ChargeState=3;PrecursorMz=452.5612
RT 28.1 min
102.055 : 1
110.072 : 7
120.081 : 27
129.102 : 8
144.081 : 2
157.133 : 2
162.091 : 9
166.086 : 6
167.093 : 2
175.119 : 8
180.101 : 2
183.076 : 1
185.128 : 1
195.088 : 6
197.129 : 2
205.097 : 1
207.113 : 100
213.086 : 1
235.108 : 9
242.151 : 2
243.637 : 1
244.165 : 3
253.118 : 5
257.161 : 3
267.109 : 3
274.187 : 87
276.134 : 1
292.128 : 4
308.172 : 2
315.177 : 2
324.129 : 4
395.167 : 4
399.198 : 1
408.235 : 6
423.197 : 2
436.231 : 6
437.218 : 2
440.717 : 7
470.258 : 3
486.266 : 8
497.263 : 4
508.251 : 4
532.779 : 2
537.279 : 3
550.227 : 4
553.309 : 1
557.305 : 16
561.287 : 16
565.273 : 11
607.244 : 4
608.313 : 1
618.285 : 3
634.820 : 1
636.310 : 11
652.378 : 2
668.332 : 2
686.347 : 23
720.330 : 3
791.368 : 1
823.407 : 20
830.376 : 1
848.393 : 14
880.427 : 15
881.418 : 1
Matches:
1. SFGAIGHEAPDVR (prob. 0.99)
Modifications: none
Calculated mass: 1354.6630 Da
Precursor error: -0.9 ppm
Share of listed intensity explained: 76%
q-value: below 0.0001
Protein: Phosphoribosylformylglycinamidine synthase (SMACR_03769, A0A8S8ZIR4)
Protein's organism: Sordaria macrospora
Neutral mass: 1354.662 Da
Annotated peaks: {"y(1)": 175.12, "y(2)": 274.19, "y(4)": 486.27, "y(4)++": 243.64, "y(5)": 557.31, "y(6)": 686.35, "y(7)": 823.41, "y(8)": 880.43, "y(8)++": 440.72, "y(9)++": 497.26, "y(10)++": 532.78, "y(11)++": 561.29, "y(12)++": 634.82, "b(2)": 235.11, "b(3)": 292.13, "y(2)-NH3": 257.16, "y(6)-H2O": 668.33, "a(2)": 207.11, "AI-CO internal": 157.13, "GH-CO internal": 167.09, "AI internal": 185.13, "GH internal": 195.09, "FG internal": 205.10, "PD internal": 213.09, "GAI internal": 242.15, "HE internal": 267.11, "FGA internal": 276.13, "IGH internal": 308.17, "GHE internal": 324.13, "GHEA internal": 395.17, "imm. E": 102.06, "imm. H": 110.07, "imm. F": 120.08}

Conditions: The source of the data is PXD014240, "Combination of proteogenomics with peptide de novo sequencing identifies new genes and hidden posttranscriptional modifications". The sample derives from Sordaria macrospora. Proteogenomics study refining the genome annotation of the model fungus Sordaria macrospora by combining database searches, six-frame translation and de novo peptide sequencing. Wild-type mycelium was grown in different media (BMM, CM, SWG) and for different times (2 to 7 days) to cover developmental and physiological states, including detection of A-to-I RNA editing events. The sample: strain: R19027 (wild type); genotype: wild type; genome: PRJNA391581; material: mycelium; time: 7 days; medium: BMM liquid medium; method: trypsin digestion, pH 8. The digesting enzyme was trypsin.